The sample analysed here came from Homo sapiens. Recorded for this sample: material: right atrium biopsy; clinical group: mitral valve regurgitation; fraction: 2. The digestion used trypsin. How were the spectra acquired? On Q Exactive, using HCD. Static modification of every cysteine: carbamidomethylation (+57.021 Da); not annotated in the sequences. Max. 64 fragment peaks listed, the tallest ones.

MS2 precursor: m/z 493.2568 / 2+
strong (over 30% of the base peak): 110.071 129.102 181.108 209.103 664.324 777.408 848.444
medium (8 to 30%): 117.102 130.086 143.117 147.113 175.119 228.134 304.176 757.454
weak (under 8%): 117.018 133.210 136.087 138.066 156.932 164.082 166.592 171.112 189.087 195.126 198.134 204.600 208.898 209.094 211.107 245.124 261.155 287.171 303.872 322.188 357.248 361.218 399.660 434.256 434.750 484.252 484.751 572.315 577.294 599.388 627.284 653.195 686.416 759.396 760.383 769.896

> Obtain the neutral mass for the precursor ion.
Evaluating 2 × (m/z − 1.00728) gives 984.499 Da.

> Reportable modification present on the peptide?
Nope.

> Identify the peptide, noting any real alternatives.
- HALSSEVSR, confident, 99%

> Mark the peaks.
ion	m/z
imm H	110.071
y(8)	848.444
y(7)	777.408
b(2)	209.103
a(2)	181.108
y(6)	664.324
b(3)-H2O	304.176
y(1)	175.119
y(3)	361.218
y(5)	577.294
y(7)-H2O	759.396
precursor-H2O^2 iso1	484.751
precursor-H2O^2	484.252
b(3)	322.188
y(7)-NH3	760.383
y(2)-NH3	245.124